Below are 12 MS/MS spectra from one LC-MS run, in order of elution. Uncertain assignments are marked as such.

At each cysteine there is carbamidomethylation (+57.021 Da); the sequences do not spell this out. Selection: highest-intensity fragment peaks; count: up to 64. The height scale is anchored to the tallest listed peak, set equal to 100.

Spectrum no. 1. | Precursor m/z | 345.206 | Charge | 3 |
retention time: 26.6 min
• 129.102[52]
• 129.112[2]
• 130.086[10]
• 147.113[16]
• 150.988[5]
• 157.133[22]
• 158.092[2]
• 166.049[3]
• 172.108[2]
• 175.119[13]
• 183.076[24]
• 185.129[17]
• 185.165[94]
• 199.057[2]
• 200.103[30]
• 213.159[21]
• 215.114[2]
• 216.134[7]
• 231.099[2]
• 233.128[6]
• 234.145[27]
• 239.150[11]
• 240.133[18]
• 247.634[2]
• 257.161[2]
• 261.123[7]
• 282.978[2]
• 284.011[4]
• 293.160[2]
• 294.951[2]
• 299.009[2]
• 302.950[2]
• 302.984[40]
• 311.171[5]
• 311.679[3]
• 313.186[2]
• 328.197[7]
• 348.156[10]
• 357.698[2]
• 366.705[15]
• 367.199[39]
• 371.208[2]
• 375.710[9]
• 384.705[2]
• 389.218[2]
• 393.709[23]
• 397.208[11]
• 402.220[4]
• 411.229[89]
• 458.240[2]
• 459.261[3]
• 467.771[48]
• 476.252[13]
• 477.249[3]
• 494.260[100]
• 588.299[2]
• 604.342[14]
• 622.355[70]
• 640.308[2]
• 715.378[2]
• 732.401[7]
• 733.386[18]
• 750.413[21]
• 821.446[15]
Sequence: VLAQKPYSK - very high
Identified fragments: [(147.113, "y1"), (234.145, "y2"), (397.208, "y3"), (494.260, "y4"), (247.634, "y4^2"), (622.355, "y5"), (311.679, "y5^2"), (750.413, "y6"), (375.710, "y6^2"), (821.446, "y7"), (411.229, "y7^2"), (467.771, "y8^2"), (213.159, "b2"), (129.102, "y1-H2O"), (130.086, "y1-NH3"), (216.134, "y2-H2O"), (476.252, "y4-H2O"), (604.342, "y5-H2O"), (732.401, "y6-H2O"), (733.386, "y6-NH3"), (366.705, "y6-H2O^2"), (367.199, "y6-NH3^2"), (402.220, "y7-H2O^2"), (459.261, "y8-NH3^2"), (185.165, "a2"), (157.133, "int. LA-CO"), (172.108, "int. AQ-CO"), (185.129, "int. LA"), (200.103, "int. AQ"), (233.128, "int. PY-CO"), (257.161, "int. QK"), (261.123, "int. PY"), (313.186, "int. LAQ"), (328.197, "int. AQK"), (348.156, "int. PYS"), (389.218, "int. KPY")]

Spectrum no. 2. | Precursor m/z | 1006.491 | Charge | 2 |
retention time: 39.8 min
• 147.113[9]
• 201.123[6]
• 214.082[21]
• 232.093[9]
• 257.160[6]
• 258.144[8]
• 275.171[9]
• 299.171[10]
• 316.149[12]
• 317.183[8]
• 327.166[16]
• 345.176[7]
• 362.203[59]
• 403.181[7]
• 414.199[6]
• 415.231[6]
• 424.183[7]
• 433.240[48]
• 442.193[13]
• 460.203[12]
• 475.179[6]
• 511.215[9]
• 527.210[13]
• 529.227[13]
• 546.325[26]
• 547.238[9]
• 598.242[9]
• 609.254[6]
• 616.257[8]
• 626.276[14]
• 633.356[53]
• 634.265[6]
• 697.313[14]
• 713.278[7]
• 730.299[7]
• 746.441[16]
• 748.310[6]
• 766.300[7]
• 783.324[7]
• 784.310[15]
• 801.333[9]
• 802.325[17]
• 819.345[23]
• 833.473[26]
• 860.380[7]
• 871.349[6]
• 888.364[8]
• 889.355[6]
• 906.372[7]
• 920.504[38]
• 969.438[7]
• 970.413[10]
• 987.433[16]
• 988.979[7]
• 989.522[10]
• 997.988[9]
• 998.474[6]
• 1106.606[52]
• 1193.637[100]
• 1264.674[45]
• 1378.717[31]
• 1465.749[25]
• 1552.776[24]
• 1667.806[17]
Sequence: GSSLDSSNASVSSSLSLASQK - very high
Identified fragments: [(147.113, "y1"), (275.171, "y2"), (362.203, "y3"), (433.240, "y4"), (546.325, "y5"), (633.356, "y6"), (746.441, "y7"), (833.473, "y8"), (920.504, "y9"), (1106.606, "y11"), (1193.637, "y12"), (1264.674, "y13"), (1378.717, "y14"), (1465.749, "y15"), (1552.776, "y16"), (1667.806, "y17"), (232.093, "b3"), (345.176, "b4"), (460.203, "b5"), (547.238, "b6"), (634.265, "b7"), (748.310, "b8"), (819.345, "b9"), (906.372, "b10"), (257.160, "y2-H2O"), (258.144, "y2-NH3"), (415.231, "y4-H2O"), (989.522, "y10-H2O"), (214.082, "b3-H2O"), (327.166, "b4-H2O"), (442.193, "b5-H2O"), (529.227, "b6-H2O"), (616.257, "b7-H2O"), (730.299, "b8-H2O"), (801.333, "b9-H2O"), (802.325, "b9-NH3"), (888.364, "b10-H2O"), (889.355, "b10-NH3"), (987.433, "b11-H2O"), (317.183, "a4"), (201.123, "int. SL"), (316.149, "int. SLD"), (403.181, "int. SSLD")]

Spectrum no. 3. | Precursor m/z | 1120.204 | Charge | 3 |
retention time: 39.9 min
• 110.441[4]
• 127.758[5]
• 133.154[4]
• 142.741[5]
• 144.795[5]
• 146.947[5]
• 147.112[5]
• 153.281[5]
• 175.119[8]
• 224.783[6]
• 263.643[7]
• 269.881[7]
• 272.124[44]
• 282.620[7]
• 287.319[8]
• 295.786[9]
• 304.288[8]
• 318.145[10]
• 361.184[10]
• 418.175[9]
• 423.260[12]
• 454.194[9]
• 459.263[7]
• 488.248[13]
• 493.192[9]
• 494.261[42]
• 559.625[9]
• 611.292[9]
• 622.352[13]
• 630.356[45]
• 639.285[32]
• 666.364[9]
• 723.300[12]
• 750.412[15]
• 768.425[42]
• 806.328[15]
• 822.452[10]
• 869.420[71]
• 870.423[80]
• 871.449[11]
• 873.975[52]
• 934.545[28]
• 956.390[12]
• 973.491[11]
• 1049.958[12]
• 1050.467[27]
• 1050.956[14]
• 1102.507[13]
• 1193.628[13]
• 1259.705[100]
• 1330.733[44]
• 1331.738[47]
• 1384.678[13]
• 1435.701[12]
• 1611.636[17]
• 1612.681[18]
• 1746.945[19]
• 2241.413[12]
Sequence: SKMEQNGIM(+15.99)STACGTPGYVAPEVLAQKPYSK - moderate or SKM(+15.99)EQNGIMSTACGTPGYVAPEVLAQKPYSK - very low
Same sequence; the site is what is uncertain.
Identified fragments (first sequence): [(147.112, "y1"), (494.261, "y4"), (622.352, "y5"), (750.412, "y6"), (934.545, "y8"), (1259.705, "y11"), (630.356, "y11^2"), (1330.733, "y12"), (1746.945, "y16"), (873.975, "y16^2"), (1612.681, "b15"), (1050.467, "b20^2"), (459.263, "y8-NH3^2"), (870.423, "b8-H2O"), (639.285, "b12-NH3^2"), (956.390, "b18-H2O^2"), (318.145, "int. PGY"), (488.248, "int. PGYVA"), (1331.738, "y12+i")]

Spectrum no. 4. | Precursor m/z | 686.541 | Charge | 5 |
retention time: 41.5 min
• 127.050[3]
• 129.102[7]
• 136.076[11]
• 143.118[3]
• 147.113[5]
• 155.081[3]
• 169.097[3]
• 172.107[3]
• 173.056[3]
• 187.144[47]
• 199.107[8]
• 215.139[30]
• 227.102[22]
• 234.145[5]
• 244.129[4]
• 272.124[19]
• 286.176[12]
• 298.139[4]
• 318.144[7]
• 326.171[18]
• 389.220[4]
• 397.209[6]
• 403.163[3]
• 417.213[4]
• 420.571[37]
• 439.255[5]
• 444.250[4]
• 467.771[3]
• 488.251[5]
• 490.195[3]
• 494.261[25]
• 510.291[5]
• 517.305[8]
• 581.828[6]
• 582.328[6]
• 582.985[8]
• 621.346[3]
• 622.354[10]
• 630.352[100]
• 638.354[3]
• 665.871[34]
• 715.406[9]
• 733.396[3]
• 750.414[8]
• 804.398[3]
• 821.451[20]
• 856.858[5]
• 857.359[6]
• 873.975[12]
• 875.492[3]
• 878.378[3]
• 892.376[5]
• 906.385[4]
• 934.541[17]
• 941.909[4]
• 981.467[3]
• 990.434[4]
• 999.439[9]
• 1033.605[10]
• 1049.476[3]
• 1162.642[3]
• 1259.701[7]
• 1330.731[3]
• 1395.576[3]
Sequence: (+42.01)-SKMEGKGDVMSTACGTPGYVAPEVLAQKPYSK - high
Identified fragments: [(147.113, "y1"), (234.145, "y2"), (397.209, "y3"), (199.107, "y3^2"), (494.261, "y4"), (622.354, "y5"), (750.414, "y6"), (821.451, "y7"), (934.541, "y8"), (467.771, "y8^2"), (1033.605, "y9"), (517.305, "y9^2"), (1162.642, "y10"), (581.828, "y10^2"), (1259.701, "y11"), (630.352, "y11^2"), (420.571, "y11^3"), (1330.731, "y12"), (665.871, "y12^2"), (444.250, "y12^3"), (715.406, "y13^2"), (873.975, "y16^2"), (582.985, "y16^3"), (129.102, "y1-H2O"), (621.346, "y11-H2O^2"), (155.081, "int. PG"), (169.097, "int. AP"), (173.056, "int. GD"), (227.102, "int. PE"), (272.124, "int. GDV"), (298.139, "int. APE"), (318.144, "int. PGY"), (326.171, "int. PEV"), (389.220, "int. KPY"), (403.163, "int. GDVM"), (417.213, "int. PGYV"), (439.255, "int. PEVL"), (488.251, "int. PGYVA"), (510.291, "int. PEVLA"), (638.354, "int. PEVLAQ"), (136.076, "immonium Y"), (582.328, "y10^2+i")]

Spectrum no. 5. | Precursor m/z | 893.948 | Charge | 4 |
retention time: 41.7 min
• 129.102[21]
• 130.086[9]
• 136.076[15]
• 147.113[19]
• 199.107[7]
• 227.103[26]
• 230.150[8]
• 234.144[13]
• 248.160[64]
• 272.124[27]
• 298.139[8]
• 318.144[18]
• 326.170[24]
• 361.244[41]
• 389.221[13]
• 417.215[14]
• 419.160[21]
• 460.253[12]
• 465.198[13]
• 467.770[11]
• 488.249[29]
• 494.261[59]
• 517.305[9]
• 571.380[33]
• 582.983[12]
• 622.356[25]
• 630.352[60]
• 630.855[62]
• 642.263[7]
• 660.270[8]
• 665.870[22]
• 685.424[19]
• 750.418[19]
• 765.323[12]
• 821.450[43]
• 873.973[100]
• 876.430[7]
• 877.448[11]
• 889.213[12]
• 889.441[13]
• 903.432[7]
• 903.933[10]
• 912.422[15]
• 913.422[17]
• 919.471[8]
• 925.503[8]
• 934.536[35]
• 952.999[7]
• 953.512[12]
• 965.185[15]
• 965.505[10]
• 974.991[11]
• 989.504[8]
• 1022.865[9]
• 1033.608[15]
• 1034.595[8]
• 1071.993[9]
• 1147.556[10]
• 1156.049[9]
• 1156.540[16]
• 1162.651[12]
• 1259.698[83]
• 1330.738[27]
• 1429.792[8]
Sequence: GLSKMEGKGDVM(+15.99)STACGTPGYVAPEVLAQKPYSK - low or GLSKM(+15.99)EGKGDVMSTACGTPGYVAPEVLAQKPYSK - very low
Same sequence; the site is what is uncertain.
Identified fragments (first sequence): [(147.113, "y1"), (234.144, "y2"), (199.107, "y3^2"), (494.261, "y4"), (622.356, "y5"), (750.418, "y6"), (821.450, "y7"), (934.536, "y8"), (467.770, "y8^2"), (1033.608, "y9"), (517.305, "y9^2"), (1162.651, "y10"), (1259.698, "y11"), (630.352, "y11^2"), (1330.738, "y12"), (665.870, "y12^2"), (1429.792, "y13"), (873.973, "y16^2"), (582.983, "y16^3"), (952.999, "y18^2"), (129.102, "y1-H2O"), (130.086, "y1-NH3"), (230.150, "a3"), (889.441, "precursor-H2O^4"), (227.103, "int. PE"), (272.124, "int. GDV"), (298.139, "int. APE"), (318.144, "int. PGY"), (326.170, "int. PEV"), (389.221, "int. KPY"), (417.215, "int. PGYV"), (419.160, "int. GDVM(+15.99)"), (488.249, "int. PGYVA"), (136.076, "immonium Y"), (630.855, "y11^2+i")]

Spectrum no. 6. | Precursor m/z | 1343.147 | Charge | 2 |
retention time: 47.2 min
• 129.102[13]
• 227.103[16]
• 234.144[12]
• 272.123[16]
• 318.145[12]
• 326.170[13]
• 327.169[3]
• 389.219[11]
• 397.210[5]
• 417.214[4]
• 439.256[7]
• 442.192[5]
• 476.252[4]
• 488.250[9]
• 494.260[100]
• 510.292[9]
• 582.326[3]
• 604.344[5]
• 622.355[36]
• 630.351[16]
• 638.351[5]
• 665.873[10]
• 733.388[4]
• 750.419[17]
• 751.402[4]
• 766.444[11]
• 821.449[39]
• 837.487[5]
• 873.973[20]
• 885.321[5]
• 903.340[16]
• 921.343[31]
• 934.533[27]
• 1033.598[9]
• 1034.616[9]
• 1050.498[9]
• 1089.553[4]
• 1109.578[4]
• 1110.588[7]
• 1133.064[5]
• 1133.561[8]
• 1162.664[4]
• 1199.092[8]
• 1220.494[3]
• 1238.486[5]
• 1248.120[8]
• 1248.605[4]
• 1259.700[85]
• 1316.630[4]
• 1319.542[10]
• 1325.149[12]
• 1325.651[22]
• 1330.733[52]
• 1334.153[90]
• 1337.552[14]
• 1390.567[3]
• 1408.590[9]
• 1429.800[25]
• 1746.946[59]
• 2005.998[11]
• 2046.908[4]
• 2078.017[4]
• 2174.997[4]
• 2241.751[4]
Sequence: DVM(+15.99)STACGTPGYVAPEVLAQKPYSK - very high
Identified fragments: [(234.144, "y2"), (397.210, "y3"), (494.260, "y4"), (622.355, "y5"), (750.419, "y6"), (821.449, "y7"), (934.533, "y8"), (1033.598, "y9"), (1259.700, "y11"), (1330.733, "y12"), (665.873, "y12^2"), (1429.800, "y13"), (1746.946, "y16"), (873.973, "y16^2"), (129.102, "y1-H2O"), (476.252, "y4-H2O"), (604.344, "y5-H2O"), (733.388, "y6-NH3"), (921.343, "b9-H2O"), (1238.486, "b12-H2O"), (1337.552, "b13-H2O"), (1408.590, "b14-H2O"), (2046.908, "b20-NH3"), (2174.997, "b21-NH3"), (1334.153, "precursor-H2O^2"), (227.103, "int. PE"), (318.145, "int. PGY"), (326.170, "int. PEV"), (389.219, "int. KPY"), (417.214, "int. PGYV"), (439.256, "int. PEVL"), (488.250, "int. PGYVA"), (510.292, "int. PEVLA"), (638.351, "int. PEVLAQ")]

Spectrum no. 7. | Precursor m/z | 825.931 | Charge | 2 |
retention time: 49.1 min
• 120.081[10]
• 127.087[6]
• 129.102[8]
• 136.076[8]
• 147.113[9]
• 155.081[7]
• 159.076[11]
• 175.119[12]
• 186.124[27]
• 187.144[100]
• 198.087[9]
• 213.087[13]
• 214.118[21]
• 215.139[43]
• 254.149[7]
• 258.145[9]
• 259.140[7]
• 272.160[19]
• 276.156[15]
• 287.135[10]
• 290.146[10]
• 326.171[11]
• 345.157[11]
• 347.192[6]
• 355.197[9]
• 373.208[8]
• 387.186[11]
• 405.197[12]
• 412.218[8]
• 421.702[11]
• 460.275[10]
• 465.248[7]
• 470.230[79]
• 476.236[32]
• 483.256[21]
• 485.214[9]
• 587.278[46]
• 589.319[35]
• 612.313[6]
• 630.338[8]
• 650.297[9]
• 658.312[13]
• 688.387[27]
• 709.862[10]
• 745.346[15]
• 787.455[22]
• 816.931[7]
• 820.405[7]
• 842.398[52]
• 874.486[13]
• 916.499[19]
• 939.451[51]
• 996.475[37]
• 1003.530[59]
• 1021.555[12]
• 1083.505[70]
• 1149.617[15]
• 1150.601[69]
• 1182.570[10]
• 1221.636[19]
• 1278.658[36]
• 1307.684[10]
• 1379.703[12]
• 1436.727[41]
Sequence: TLGTGAFSEVVLAEEK - very high
Identified fragments: [(147.113, "y1"), (276.156, "y2"), (405.197, "y3"), (476.236, "y4"), (589.319, "y5"), (688.387, "y6"), (787.455, "y7"), (916.499, "y8"), (1003.530, "y9"), (1150.601, "y10"), (1221.636, "y11"), (1278.658, "y12"), (1379.703, "y13"), (1436.727, "y14"), (215.139, "b2"), (272.160, "b3"), (373.208, "b4"), (129.102, "y1-H2O"), (258.145, "y2-H2O"), (387.186, "y3-H2O"), (709.862, "y14-H2O^2"), (254.149, "b3-H2O"), (355.197, "b4-H2O"), (412.218, "b5-H2O"), (483.256, "b6-H2O"), (187.144, "a2"), (816.931, "precursor-H2O^2"), (159.076, "int. GT"), (287.135, "int. GTGA"), (120.081, "immonium F")]

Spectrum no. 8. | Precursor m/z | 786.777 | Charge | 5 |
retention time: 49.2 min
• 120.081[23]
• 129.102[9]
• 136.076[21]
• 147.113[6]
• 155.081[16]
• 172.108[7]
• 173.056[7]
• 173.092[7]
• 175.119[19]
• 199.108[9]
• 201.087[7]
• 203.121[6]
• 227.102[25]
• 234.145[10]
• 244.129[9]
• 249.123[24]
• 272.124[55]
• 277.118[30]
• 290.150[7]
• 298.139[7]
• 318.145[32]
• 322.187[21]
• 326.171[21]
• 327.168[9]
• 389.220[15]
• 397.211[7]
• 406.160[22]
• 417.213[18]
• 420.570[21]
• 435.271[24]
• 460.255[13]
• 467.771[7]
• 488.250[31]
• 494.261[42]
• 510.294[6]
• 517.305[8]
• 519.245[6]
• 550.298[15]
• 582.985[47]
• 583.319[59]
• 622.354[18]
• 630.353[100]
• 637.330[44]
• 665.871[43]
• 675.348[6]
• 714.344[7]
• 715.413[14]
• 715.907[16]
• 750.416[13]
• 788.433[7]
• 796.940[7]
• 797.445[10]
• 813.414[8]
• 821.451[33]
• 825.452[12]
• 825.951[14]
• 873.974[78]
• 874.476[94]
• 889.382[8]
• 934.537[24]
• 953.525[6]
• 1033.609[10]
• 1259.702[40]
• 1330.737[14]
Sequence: (+43.01)-SDFGLSKMEDPGSVLSTACGTPGYVAPEVLAQKPYSK - high
Identified fragments: [(147.113, "y1"), (234.145, "y2"), (397.211, "y3"), (199.108, "y3^2"), (494.261, "y4"), (622.354, "y5"), (750.416, "y6"), (821.451, "y7"), (934.537, "y8"), (467.771, "y8^2"), (1033.609, "y9"), (517.305, "y9^2"), (1259.702, "y11"), (630.353, "y11^2"), (420.570, "y11^3"), (1330.737, "y12"), (665.871, "y12^2"), (796.940, "y14^2"), (825.452, "y15^2"), (873.974, "y16^2"), (582.985, "y16^3"), (129.102, "y1-H2O"), (155.081, "int. PG"), (173.092, "int. TA"), (227.102, "int. PE"), (244.129, "int. GSV"), (298.139, "int. APE"), (318.145, "int. PGY"), (326.171, "int. PEV"), (389.220, "int. KPY"), (417.213, "int. PGYV"), (460.255, "int. LSKM"), (488.250, "int. PGYVA"), (510.294, "int. PEVLA"), (120.081, "immonium F"), (136.076, "immonium Y"), (583.319, "y16^3+i"), (797.445, "y14^2+i"), (825.951, "y15^2+i"), (874.476, "y16^2+i")]

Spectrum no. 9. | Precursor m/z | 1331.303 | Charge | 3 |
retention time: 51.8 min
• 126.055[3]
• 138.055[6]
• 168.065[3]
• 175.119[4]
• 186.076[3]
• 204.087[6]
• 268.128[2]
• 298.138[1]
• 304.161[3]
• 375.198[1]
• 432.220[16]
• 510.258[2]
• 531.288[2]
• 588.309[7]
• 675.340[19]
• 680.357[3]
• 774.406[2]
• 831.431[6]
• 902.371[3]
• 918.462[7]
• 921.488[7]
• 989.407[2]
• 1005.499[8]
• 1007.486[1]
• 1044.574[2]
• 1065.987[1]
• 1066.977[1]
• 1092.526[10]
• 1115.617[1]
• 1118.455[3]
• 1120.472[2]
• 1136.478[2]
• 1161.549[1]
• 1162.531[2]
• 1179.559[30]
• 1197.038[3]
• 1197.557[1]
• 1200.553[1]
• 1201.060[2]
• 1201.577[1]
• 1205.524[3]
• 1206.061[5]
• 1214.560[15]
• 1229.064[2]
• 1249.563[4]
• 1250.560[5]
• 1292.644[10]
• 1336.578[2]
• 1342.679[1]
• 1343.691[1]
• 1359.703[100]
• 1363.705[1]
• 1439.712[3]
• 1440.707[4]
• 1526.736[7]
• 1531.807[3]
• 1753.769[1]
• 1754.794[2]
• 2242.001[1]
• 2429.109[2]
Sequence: SNASVSSSLSLASQKDCLAPSTLCSFISSSSGVSGVGAER with an M+1 precursor - moderate or SN(+0.98)ASVSSSLSLASQKDCLAPSTLCSFISSSSGVSGVGAER - very low or SNASVSSSLSLASQ(+0.98)KDCLAPSTLCSFISSSSGVSGVGAER - very low
Identified fragments (first sequence): [(175.119, "y1"), (304.161, "y2"), (375.198, "y3"), (432.220, "y4"), (531.288, "y5"), (588.309, "y6"), (675.340, "y7"), (774.406, "y8"), (831.431, "y9"), (918.462, "y10"), (1005.499, "y11"), (1092.526, "y12"), (1179.559, "y13"), (1292.644, "y14"), (1439.712, "y15"), (1526.736, "y16"), (1161.549, "y13-H2O"), (1162.531, "y13-NH3"), (1206.061, "y24-H2O^2"), (1440.707, "y15+i")]

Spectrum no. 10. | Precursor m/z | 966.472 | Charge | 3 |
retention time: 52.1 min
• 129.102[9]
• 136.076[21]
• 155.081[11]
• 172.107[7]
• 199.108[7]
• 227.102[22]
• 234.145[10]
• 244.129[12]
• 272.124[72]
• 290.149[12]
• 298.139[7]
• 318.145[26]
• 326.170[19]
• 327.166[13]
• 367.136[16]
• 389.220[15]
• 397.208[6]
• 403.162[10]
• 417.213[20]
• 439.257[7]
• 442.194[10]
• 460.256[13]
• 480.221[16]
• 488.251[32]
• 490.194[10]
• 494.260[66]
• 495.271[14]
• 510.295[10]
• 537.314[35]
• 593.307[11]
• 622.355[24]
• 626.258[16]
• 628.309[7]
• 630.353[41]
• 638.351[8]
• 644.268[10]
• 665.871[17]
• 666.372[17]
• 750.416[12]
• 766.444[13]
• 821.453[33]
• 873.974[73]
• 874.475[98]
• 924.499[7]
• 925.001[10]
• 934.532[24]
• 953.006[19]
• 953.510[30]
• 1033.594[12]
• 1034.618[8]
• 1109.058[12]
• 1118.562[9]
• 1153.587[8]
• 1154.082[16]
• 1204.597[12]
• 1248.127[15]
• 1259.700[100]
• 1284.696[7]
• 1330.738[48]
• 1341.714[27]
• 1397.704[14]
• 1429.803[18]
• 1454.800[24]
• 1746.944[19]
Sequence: (+43.01)-KGDVMSTACGTPGYVAPEVLAQKPYSK - high
Identified fragments: [(234.145, "y2"), (397.208, "y3"), (199.108, "y3^2"), (494.260, "y4"), (622.355, "y5"), (750.416, "y6"), (821.453, "y7"), (934.532, "y8"), (1033.594, "y9"), (1259.700, "y11"), (630.353, "y11^2"), (1330.738, "y12"), (665.871, "y12^2"), (1429.803, "y13"), (1746.944, "y16"), (873.974, "y16^2"), (924.499, "y17^2"), (953.006, "y18^2"), (172.107, "b1"), (129.102, "y1-H2O"), (1153.587, "y22-H2O^2"), (644.268, "b6-NH3"), (155.081, "int. PG"), (227.102, "int. PE"), (272.124, "int. GDV"), (298.139, "int. APE"), (318.145, "int. PGY"), (326.170, "int. PEV"), (389.220, "int. KPY"), (403.162, "int. GDVM"), (417.213, "int. PGYV"), (439.257, "int. PEVL"), (488.251, "int. PGYVA"), (510.295, "int. PEVLA"), (638.351, "int. PEVLAQ"), (136.076, "immonium Y"), (666.372, "y12^2+i"), (874.475, "y16^2+i"), (925.001, "y17^2+i"), (953.510, "y18^2+i"), (1154.082, "y22-H2O^2+i")]

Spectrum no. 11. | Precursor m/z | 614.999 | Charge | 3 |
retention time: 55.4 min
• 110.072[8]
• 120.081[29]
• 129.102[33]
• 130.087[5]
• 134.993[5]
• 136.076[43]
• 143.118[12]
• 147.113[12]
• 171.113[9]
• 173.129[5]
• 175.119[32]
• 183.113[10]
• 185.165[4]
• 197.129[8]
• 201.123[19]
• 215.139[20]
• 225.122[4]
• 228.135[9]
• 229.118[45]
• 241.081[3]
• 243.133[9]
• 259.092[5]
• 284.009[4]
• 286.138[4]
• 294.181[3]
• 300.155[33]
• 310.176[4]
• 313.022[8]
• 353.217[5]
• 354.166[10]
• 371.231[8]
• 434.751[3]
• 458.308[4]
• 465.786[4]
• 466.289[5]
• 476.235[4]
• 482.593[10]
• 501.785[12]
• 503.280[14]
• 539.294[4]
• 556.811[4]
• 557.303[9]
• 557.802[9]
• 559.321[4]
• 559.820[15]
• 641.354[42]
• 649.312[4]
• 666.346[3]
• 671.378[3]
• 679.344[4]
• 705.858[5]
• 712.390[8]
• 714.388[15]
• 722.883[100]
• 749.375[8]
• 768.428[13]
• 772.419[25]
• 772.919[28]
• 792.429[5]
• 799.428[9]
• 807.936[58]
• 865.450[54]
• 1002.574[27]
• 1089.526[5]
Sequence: LDAVYYLHRMGIVHR - very high
Identified fragments: [(175.119, "y1"), (712.390, "y6"), (434.751, "y7^2"), (503.280, "y8^2"), (559.820, "y9^2"), (641.354, "y10^2"), (722.883, "y11^2"), (772.419, "y12^2"), (807.936, "y13^2"), (865.450, "y14^2"), (229.118, "b2"), (300.155, "b3"), (799.428, "y13-NH3^2"), (201.123, "a2"), (143.118, "int. AV-CO"), (171.113, "int. AV"), (286.138, "int. DAV"), (110.072, "immonium H"), (136.076, "immonium Y"), (772.919, "y12^2+i")]

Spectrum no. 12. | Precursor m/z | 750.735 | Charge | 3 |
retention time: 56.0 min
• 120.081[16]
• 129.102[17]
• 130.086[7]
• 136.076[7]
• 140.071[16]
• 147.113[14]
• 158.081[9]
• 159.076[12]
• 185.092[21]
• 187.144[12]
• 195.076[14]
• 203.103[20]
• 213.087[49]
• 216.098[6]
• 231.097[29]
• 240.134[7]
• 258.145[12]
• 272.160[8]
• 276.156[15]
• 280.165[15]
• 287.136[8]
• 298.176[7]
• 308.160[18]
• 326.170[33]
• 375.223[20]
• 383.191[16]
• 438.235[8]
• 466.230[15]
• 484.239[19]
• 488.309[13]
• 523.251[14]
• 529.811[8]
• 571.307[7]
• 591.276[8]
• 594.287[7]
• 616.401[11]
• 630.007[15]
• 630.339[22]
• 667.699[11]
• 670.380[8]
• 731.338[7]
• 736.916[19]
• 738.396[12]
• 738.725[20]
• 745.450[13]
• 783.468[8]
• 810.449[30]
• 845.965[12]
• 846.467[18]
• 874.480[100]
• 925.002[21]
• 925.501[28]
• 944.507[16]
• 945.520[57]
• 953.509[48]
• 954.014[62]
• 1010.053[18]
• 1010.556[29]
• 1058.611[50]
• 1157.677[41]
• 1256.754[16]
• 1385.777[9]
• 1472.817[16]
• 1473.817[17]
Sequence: ETLGTGAFSEVVLAEEKATGKL - low
Identified fragments: [(1473.817, "y14"), (846.467, "y16^2"), (925.501, "y18^2"), (954.014, "y19^2"), (1010.556, "y20^2"), (231.097, "b2"), (213.087, "b2-H2O"), (326.170, "b3-H2O"), (383.191, "b4-H2O"), (484.239, "b5-H2O"), (203.103, "a2"), (216.098, "int. GTG"), (272.160, "int. TLG"), (287.136, "int. GTGA"), (120.081, "immonium F")]

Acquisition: The sample originates from Homo sapiens. MS/MS fragmentation: HCD.